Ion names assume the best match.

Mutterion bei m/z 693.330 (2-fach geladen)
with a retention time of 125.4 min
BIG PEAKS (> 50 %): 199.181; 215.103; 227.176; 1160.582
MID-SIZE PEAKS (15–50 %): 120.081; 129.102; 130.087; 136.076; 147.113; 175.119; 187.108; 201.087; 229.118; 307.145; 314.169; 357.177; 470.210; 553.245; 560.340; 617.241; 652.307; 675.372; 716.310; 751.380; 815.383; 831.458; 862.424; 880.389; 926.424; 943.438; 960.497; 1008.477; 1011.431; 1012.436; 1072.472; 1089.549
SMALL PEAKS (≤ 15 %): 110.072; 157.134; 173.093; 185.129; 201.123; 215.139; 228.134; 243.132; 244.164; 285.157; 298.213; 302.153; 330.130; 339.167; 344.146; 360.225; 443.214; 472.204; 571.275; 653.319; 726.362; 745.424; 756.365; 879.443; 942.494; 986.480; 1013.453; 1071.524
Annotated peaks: 147.113 = y1 +K; 307.145 = y2 +C[+57.0215]; 470.210 = y3 +Y; 617.241 = y4 +M[+15.9949]; 716.310 = y5 +V; 815.383 = y6 +V; 943.438 = y7 +Q; 1072.472 = y8 +E; 215.103 = b2 +VD; 314.169 = b3 +V; 443.214 = b4 +E; 571.275 = b5 +Q; 129.102 = y1-H2O; 130.087 = y1-NH3; 553.245 = y4-CH4SO; 751.380 = y6-CH4SO; 879.443 = y7-CH4SO; 926.424 = y7-NH3; 1008.477 = y8-CH4SO; 653.319 = b6-NH3; 187.108 = a2; 339.167 = VEQ-H2O internal; 344.146 = DVE internal; 357.177 = VEQ internal; 472.204 = DVEQ internal; 136.076 = imm(Y)
Top hit: VDVEQVVM[+15.9949]YC[+57.0215]K
Reliability: secure
Alternatives: none
Stretches of unproven order: V1-D2

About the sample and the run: The sample is from Homo sapiens. Recorded for this sample: strain: HEK293T; material: cells; method: Q Exactive, data-dependent MS/MS. Digestion was done with trypsin. The data were collected using HCD fragmentation.